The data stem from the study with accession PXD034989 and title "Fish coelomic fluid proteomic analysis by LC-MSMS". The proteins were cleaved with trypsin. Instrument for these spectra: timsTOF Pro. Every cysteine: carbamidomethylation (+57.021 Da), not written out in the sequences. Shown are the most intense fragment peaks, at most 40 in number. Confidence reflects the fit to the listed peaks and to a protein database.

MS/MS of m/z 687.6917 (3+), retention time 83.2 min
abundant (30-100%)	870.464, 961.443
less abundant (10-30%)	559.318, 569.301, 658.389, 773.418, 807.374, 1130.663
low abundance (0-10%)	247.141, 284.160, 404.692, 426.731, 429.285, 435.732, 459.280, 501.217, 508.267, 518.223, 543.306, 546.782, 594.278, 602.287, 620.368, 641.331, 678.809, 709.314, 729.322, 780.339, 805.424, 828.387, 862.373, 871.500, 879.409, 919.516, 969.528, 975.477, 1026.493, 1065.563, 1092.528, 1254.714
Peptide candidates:
#1 VFVDSCVATLVPDVTSVPR - medium, 80%
#2 VFVDSCVATIVPDVTSVPR - very low, 10%
Marked peaks under the best match: 247.141 b2, 284.160 int. SVP, 426.731 y8-H2O^2, 435.732 y8^2, 559.318 y5, 658.389 y6, 773.418 y7, 807.374 b7, 870.464 y8, 961.443 b9-H2O, 969.528 y9, 1092.528 b10, 1254.714 y12